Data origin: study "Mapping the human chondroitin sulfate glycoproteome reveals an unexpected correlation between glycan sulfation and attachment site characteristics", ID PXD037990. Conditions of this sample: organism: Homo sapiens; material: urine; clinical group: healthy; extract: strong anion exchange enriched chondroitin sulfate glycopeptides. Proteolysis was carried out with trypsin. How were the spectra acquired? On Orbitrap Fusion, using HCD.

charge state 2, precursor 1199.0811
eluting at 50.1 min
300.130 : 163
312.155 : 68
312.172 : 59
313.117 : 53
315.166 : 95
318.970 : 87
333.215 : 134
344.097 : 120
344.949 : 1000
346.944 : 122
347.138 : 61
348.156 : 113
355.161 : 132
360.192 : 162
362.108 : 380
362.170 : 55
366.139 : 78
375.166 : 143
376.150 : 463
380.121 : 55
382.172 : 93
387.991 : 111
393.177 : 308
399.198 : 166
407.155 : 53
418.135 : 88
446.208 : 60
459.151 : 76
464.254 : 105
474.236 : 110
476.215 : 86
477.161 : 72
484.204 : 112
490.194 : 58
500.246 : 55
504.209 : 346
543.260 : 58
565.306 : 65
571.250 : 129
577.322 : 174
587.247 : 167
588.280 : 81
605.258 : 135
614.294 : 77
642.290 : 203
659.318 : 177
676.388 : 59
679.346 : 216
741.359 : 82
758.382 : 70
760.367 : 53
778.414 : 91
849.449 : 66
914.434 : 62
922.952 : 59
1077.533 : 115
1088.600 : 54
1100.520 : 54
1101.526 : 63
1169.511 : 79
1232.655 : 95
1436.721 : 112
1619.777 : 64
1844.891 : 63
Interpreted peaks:
ion	m/z
y3	333.215
y4	464.254
y5	565.306
y6	679.346
y7	778.414
y8	849.449
y10	1077.533
y13	1436.721
b14	1619.777
Top candidate: WAVPDYQTPYVNNAVNTMVSK
Match confidence: fairly confident, 90%
Modified residues: none | Chemical formula: C108H161N27O33S | Calculated monoisotopic mass: 2396.1471 Da | Bond coverage: 8 of 20 | Order not shown by the fragments: W1-T8, P9-V11, V19-K21